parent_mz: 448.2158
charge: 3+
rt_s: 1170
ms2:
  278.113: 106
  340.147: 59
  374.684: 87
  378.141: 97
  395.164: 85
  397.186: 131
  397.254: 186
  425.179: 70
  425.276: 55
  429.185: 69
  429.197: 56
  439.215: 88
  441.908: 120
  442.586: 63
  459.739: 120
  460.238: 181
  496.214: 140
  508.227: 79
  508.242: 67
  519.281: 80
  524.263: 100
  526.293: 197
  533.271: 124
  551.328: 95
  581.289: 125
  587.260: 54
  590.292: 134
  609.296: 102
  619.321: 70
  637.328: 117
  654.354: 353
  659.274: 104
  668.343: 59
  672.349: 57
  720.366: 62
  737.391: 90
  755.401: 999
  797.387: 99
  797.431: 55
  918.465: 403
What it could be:
1) YGGFYTQEHIK 99%
Molecular formula: C63H87N15O18
Precursor mass error: -7.3 ppm
Intensity explained: 65%
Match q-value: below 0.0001
Precursor neutral mass: 1341.626 Da
Residues whose order the peaks leave open: H9-K11
Fragment annotation: b3 278.113 | QEH internal 395.164 | a4 397.186 | y3 397.254 | b4 425.179 | y7 2+ 459.739 | TQEH internal 496.214 | y8-H2O 2+ 524.263 | y4 526.293 | y8 2+ 533.271 | y10-H2O 2+ 581.289 | y10 2+ 590.292 | y5-NH3 637.328 | y5 654.354 | y6-H2O 737.391 | y6 755.401 | y7 918.465

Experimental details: Origin (species): Flavobacterium sp. F52. Experimental condition: strain: DSM2064 (UW101); material: whole cells; medium: minimal A medium with xyloglucan. Digest: trypsin. Instrument = Orbitrap Fusion.